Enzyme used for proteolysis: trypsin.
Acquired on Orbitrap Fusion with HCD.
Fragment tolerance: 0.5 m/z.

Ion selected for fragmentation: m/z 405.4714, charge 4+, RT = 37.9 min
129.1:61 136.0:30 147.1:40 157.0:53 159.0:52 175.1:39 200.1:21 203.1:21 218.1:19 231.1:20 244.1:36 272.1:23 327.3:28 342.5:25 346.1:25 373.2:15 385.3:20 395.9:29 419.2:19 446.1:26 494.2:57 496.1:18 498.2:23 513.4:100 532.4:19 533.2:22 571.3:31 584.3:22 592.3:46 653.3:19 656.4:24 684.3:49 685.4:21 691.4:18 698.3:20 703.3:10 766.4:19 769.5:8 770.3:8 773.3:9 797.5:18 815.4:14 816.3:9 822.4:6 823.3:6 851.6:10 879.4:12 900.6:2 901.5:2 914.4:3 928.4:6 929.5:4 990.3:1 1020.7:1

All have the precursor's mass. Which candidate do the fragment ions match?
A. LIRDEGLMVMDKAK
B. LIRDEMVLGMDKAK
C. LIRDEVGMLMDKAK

A (LIRDEGLMVMDKAK).

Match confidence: 99%
Fragment annotation: y1-H2O+ (129.1), y1+ (147.1), y2-H2O+ (200.1), y2+ (218.1), y4++ (231.1), y3+ or y6++ (346.1), b4+ (498.2), b10-H2O++ or b10-NH3++ (571.3), y5+ (592.3), b6+ (684.3), b6+ M+1 (685.4), y6+ (691.4), b7+ (797.5), y7+ (822.4), b8+ (928.4), b8+ M+1 (929.5)